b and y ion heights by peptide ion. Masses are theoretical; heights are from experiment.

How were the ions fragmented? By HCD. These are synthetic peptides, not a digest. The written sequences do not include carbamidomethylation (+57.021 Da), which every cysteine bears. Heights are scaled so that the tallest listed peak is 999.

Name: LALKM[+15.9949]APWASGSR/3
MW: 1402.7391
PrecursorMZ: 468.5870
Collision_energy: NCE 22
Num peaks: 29
175.119 10 y1
185.128 270 b2
203.606 50 y4++
239.124 80 y5++
262.151 20 y2
298.213 30 b3
319.172 220 y3
322.694 60 b6++
371.220 220 b7++
380.690 310 y7++
406.204 909 y4
416.209 20 y8++
426.307 10 b4
464.260 370 b8++
477.242 999 y5
499.778 280 b9++
543.294 50 b10++
553.774 180 y10++
573.343 20 b5
610.316 679 y11++
644.380 340 b6
645.835 370 y12++
663.321 280 y6
741.433 40 b7
760.374 80 y7
831.411 20 y8
927.512 80 b8
978.446 30 y9
998.549 20 b9

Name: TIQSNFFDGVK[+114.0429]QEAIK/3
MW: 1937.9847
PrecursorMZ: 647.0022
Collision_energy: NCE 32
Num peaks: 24
147.113 450 y1
215.139 699 b2
260.197 240 y2
331.234 270 y3
343.198 140 b3
415.740 140 y6++
460.277 220 y4
465.274 90 y7++
493.785 130 y8++
551.299 100 y9++
588.335 500 y5
624.833 170 y10++
691.341 50 b6
698.367 150 y11++
755.388 100 y12++
798.904 250 y13++
830.473 999 y6
862.934 150 y14++
929.541 170 y7
986.563 919 y8
1101.590 949 y9
1248.658 689 y10
1395.727 180 y11
1509.770 60 y12

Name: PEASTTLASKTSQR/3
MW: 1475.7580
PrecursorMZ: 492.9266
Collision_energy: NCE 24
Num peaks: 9
227.103 235 b2
298.140 59 b3
491.257 176 y4
493.761 59 b10++
590.320 176 y11++
625.839 999 y12++
690.360 529 y13++
706.384 118 y6
777.421 59 y7

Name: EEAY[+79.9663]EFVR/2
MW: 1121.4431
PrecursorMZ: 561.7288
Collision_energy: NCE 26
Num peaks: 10
175.119 230 y1
259.092 100 b2
274.187 150 y2
330.130 10 b3
421.256 260 y3
432.686 999 y6++
497.208 20 y7++
550.298 390 y4
793.328 420 y5
864.365 450 y6

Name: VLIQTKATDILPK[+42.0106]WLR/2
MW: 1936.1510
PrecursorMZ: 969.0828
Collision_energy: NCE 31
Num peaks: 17
175.119 70 y1
213.160 370 b2
326.244 90 b3
454.302 60 b4
691.911 60 y11++
741.441 579 y5
754.482 180 b7
854.525 330 y6
863.007 190 y14++
967.609 350 y7
1082.636 250 y8
1083.641 80 b10
1183.683 669 y9
1254.720 999 y10
1382.815 400 y11
1483.863 539 y12
1611.922 80 y13

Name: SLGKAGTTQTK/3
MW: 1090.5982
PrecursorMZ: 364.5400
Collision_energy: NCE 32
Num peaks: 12
147.113 200 y1
201.123 150 b2
248.160 260 y2
376.219 130 y3
417.738 110 y8++
446.248 170 y9++
477.267 190 y4
502.790 20 y10++
578.314 90 y5
635.336 440 y6
706.373 999 y7
891.489 20 y9

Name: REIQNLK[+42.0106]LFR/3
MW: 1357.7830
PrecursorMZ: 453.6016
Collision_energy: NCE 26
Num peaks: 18
175.119 110 y1
218.139 30 y3++
264.150 70 b4++
286.151 50 b2
303.192 90 y4++
321.172 70 b5++
322.187 320 y2
359.734 100 y5++
377.714 30 b6++
399.235 220 b3
435.271 929 y3
527.294 300 b4
605.377 999 y4
641.337 689 b5
718.461 170 y5
754.421 470 b6
832.504 130 y6
924.526 70 b7